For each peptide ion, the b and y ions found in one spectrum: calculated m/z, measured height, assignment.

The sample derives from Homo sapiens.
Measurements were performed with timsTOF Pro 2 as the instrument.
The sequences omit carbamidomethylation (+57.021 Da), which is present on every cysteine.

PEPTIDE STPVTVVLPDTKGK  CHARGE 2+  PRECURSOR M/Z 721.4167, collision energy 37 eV
MZ: 286.140 rel_int: 51 assignment: b3 | MZ: 433.277 rel_int: 81 assignment: y4 | MZ: 486.256 rel_int: 30 assignment: b5 | MZ: 645.357 rel_int: 100 assignment: y6 | MZ: 684.393 rel_int: 18 assignment: b7 |
MZ: 758.441 rel_int: 14 assignment: y7 | MZ: 857.509 rel_int: 14 assignment: y8 | MZ: 956.578 rel_int: 44 assignment: y9 | MZ: 1057.625 rel_int: 52 assignment: y10 | MZ: 1238.699 rel_int: 14 assignment: b12 |
MZ: 1253.746 rel_int: 13 assignment: y12

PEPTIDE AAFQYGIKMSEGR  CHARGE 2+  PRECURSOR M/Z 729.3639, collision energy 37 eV
MZ: 232.140 rel_int: 100 assignment: y2 | MZ: 290.150 rel_int: 33 assignment: b3 | MZ: 361.183 rel_int: 14 assignment: y3 | MZ: 418.208 rel_int: 67 assignment: b4 | MZ: 448.215 rel_int: 13 assignment: y4 |
MZ: 579.255 rel_int: 57 assignment: y5 | MZ: 581.272 rel_int: 76 assignment: b5 | MZ: 638.293 rel_int: 33 assignment: b6 | MZ: 707.350 rel_int: 59 assignment: y6 | MZ: 820.435 rel_int: 25 assignment: y7 |
MZ: 877.456 rel_int: 58 assignment: y8 | MZ: 879.472 rel_int: 28 assignment: b8 | MZ: 1010.513 rel_int: 51 assignment: b9 | MZ: 1040.519 rel_int: 53 assignment: y9 | MZ: 1097.545 rel_int: 32 assignment: b10 |
MZ: 1168.578 rel_int: 33 assignment: y10 | MZ: 1226.587 rel_int: 29 assignment: b11 | MZ: 1315.646 rel_int: 14 assignment: y11

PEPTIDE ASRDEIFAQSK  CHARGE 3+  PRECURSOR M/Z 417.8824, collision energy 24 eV
MZ: 234.145 rel_int: 5 assignment: y2 | MZ: 280.127 rel_int: 47 assignment: b5++ | MZ: 315.178 rel_int: 5 assignment: b3 | MZ: 362.203 rel_int: 23 assignment: y3 | MZ: 430.204 rel_int: 27 assignment: b4 |
MZ: 433.241 rel_int: 100 assignment: y4 | MZ: 559.247 rel_int: 65 assignment: b5 | MZ: 580.309 rel_int: 45 assignment: y5 | MZ: 590.801 rel_int: 18 assignment: y10++ | MZ: 672.331 rel_int: 57 assignment: b6 |
MZ: 693.393 rel_int: 7 assignment: y6 | MZ: 819.400 rel_int: 5 assignment: b7

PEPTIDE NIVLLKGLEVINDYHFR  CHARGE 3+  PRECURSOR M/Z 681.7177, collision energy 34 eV
MZ: 228.134 rel_int: 31 assignment: b2 | MZ: 322.187 rel_int: 24 assignment: y2 | MZ: 327.203 rel_int: 100 assignment: b3 | MZ: 426.193 rel_int: 39 assignment: y6++ | MZ: 440.287 rel_int: 45 assignment: b4 |
MZ: 459.246 rel_int: 30 assignment: y3 | MZ: 482.735 rel_int: 95 assignment: y7++ | MZ: 540.345 rel_int: 11 assignment: b10++ | MZ: 553.371 rel_int: 10 assignment: b5 | MZ: 596.791 rel_int: 19 assignment: y9++ |
MZ: 622.310 rel_int: 50 assignment: y4 | MZ: 681.844 rel_int: 28 assignment: y11++ | MZ: 737.337 rel_int: 26 assignment: y5 | MZ: 738.487 rel_int: 23 assignment: b7 | MZ: 745.891 rel_int: 41 assignment: y12++ |
MZ: 802.433 rel_int: 44 assignment: y13++ | MZ: 851.379 rel_int: 70 assignment: y6 | MZ: 851.571 rel_int: 20 assignment: b8 | MZ: 858.975 rel_int: 45 assignment: y14++ | MZ: 908.509 rel_int: 39 assignment: y15++ |
MZ: 964.464 rel_int: 9 assignment: y7 | MZ: 980.614 rel_int: 73 assignment: b9 | MZ: 1063.532 rel_int: 10 assignment: y8 | MZ: 1079.682 rel_int: 19 assignment: b10 | MZ: 1192.575 rel_int: 10 assignment: y9 |
MZ: 1305.659 rel_int: 29 assignment: y10 | MZ: 1362.680 rel_int: 33 assignment: y11 | MZ: 1490.775 rel_int: 27 assignment: y12

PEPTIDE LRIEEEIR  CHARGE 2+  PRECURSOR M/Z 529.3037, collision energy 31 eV
MZ: 270.192 rel_int: 86 assignment: b2 | MZ: 288.203 rel_int: 50 assignment: y2 | MZ: 417.246 rel_int: 29 assignment: y3 | MZ: 512.319 rel_int: 49 assignment: b4 | MZ: 546.288 rel_int: 100 assignment: y4 |
MZ: 641.362 rel_int: 68 assignment: b5 | MZ: 675.331 rel_int: 65 assignment: y5 | MZ: 770.404 rel_int: 83 assignment: b6 | MZ: 788.415 rel_int: 53 assignment: y6 | MZ: 883.488 rel_int: 26 assignment: b7

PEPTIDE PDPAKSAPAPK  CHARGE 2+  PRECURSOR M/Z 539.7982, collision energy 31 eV
MZ: 147.113 rel_int: 6 assignment: y1 | MZ: 213.087 rel_int: 12 assignment: b2 | MZ: 244.166 rel_int: 31 assignment: y2 | MZ: 310.140 rel_int: 9 assignment: b3 | MZ: 315.203 rel_int: 9 assignment: y3 |
MZ: 381.177 rel_int: 30 assignment: b4 | MZ: 412.255 rel_int: 77 assignment: y4 | MZ: 483.293 rel_int: 30 assignment: y5 | MZ: 509.272 rel_int: 17 assignment: b5 | MZ: 570.325 rel_int: 71 assignment: y6 |
MZ: 596.304 rel_int: 7 assignment: b6 | MZ: 667.341 rel_int: 11 assignment: b7 | MZ: 698.420 rel_int: 54 assignment: y7 | MZ: 764.394 rel_int: 7 assignment: b8 | MZ: 769.457 rel_int: 48 assignment: y8 |
MZ: 835.431 rel_int: 19 assignment: b9 | MZ: 866.509 rel_int: 100 assignment: y9 | MZ: 981.536 rel_int: 19 assignment: y10

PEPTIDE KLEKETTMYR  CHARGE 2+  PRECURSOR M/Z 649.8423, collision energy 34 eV
MZ: 371.229 rel_int: 91 assignment: b3 | MZ: 469.223 rel_int: 13 assignment: y3 | MZ: 570.270 rel_int: 72 assignment: y4 | MZ: 671.318 rel_int: 56 assignment: y5 | MZ: 800.361 rel_int: 100 assignment: y6 |
MZ: 928.456 rel_int: 82 assignment: y7 | MZ: 1057.498 rel_int: 57 assignment: y8 | MZ: 1124.566 rel_int: 14 assignment: b9 | MZ: 1170.582 rel_int: 28 assignment: y9